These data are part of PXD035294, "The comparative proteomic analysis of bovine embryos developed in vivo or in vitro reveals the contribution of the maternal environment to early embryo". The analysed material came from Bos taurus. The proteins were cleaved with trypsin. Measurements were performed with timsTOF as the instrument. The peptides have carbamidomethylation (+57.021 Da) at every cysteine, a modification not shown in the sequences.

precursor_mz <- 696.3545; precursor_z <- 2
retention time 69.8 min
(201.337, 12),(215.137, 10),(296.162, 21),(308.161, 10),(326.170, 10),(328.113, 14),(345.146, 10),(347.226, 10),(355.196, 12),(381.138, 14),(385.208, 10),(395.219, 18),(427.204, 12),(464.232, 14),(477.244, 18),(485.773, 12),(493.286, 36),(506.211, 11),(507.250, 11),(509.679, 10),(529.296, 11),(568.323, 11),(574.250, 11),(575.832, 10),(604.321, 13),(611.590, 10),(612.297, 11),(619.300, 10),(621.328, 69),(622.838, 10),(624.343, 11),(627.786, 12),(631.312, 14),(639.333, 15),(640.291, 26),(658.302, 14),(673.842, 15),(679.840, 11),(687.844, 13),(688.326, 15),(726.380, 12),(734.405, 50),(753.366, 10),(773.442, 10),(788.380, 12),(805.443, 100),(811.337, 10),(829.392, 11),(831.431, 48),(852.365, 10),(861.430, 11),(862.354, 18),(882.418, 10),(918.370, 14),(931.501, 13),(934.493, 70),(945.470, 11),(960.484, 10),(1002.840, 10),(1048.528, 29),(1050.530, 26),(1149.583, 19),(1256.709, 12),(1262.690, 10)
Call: ELTNEALETLMK - 0.99
Precursor mass error: -5.0 ppm
Share of listed intensity explained: 40%
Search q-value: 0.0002
Measured neutral mass: 1390.694 Da
Residues the ladder does not order: E8-K12
Explained peaks: 621.328 y5 | 734.405 y6 | 805.443 y7 | 934.493 y8 | 1048.528 y9 | 1149.583 y10 | 1262.690 y11 | 658.302 b6 | 622.838 y11-H2O++ | 326.170 b3-H2O | 640.291 b6-H2O | 753.366 b7-H2O | 882.418 b8-H2O | 215.137 a2 | 687.844 precursor-NH3++